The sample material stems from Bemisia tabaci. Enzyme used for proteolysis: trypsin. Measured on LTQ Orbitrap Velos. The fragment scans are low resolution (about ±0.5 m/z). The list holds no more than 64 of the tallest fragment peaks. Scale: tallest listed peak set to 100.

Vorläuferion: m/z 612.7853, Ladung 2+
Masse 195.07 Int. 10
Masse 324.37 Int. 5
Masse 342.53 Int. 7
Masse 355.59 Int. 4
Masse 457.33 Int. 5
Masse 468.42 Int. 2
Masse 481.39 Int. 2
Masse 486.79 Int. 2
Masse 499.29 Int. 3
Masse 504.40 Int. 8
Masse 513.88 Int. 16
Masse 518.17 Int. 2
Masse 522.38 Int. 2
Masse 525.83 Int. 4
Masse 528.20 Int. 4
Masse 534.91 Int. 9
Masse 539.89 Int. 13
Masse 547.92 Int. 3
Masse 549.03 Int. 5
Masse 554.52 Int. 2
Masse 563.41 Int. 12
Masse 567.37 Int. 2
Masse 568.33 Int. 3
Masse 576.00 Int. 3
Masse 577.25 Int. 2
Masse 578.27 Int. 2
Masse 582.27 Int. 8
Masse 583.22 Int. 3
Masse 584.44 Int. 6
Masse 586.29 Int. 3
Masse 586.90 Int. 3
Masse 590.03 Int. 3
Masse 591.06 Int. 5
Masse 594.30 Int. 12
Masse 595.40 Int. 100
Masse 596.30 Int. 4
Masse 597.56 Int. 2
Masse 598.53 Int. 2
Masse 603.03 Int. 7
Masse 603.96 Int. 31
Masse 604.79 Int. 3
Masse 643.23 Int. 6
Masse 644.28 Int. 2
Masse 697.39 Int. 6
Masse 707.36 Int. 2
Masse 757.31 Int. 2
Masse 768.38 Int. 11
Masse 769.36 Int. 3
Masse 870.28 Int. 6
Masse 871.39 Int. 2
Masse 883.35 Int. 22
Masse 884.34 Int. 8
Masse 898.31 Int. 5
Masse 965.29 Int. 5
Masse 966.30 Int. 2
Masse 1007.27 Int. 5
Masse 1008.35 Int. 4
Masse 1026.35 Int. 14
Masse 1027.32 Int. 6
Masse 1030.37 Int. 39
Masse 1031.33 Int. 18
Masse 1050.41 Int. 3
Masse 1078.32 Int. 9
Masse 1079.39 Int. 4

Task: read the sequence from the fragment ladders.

The precursor sits at m/z 612.7853 with charge 2+, so the neutral mass is 1223.556 Da.

With water plus a proton (19.018) as the starting point, the y ladder from the C-terminus reads:
y? 582.27: +563.25 = an unresolved gap
y? 697.39: +115.12 = D
y? 768.38: +70.99 = A
y? 883.35: +114.97 = D
y? 1030.37: +147.02 = F
Last y -> MH+ (whole peptide): 194.19 = perhaps G + H, or P + P (order unknown)

Reading the b ions from the N-terminus, with a proton (1.007) as the start:
b2 195.07: +194.06 = perhaps G + H, or P + P (order unknown)
b? 528.20: +333.13 = perhaps F + W, or M(+15.99) + W (order unknown)
b? 643.23: +115.03 = D
b? 757.31: +114.08 = N
b? 870.28: +112.97 = L/I
b? 1078.32: +208.04 = perhaps A + H (order unknown)
From the last b ion to the whole peptide (MH+, less water): 128.23 = K/Q

Sequence with mass gaps: [gap 194.06]FDADNL[gap 208.04](K/Q). Leu and Ile weigh the same, so both are written L.

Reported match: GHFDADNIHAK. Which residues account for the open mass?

194.06 = GH (calculated 194.080)
208.04 = HA (calculated 208.096)
Peptide mass: 1223.568 Da (calculated).

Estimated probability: 0.90
Identified fragments: 1030.37 [y9] | 603.96 [precursor-H2O++] | 883.35 [y8] | 1031.33 [y9 M+1] | 539.89 [b10++] | 768.38 [y7] | 195.07 [b2] | 1078.32 [b10] | 884.34 [y8 M+1] | 582.27 [y5] | 643.23 [b6] | 870.28 [b8] | 697.39 [y6] | 528.20 [b5] | 1079.39 [b10 M+1] | 583.22 [y5 M+1] | 769.36 [y7 M+1] | 1050.41 [a10] | 871.39 [b8 M+1] | 757.31 [b7] | 644.28 [b6 M+1]